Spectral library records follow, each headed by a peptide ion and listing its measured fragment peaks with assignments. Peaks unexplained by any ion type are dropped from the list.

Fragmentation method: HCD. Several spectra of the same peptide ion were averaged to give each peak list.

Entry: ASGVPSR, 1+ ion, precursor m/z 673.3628
70.066  999 <immonium P>
72.081  303 <immonium V>
112.087  123 <immonium R-NH3>
175.118  940 <y1>
216.098  212 <b3>
359.201  227 <y3>
ID confidence: 98%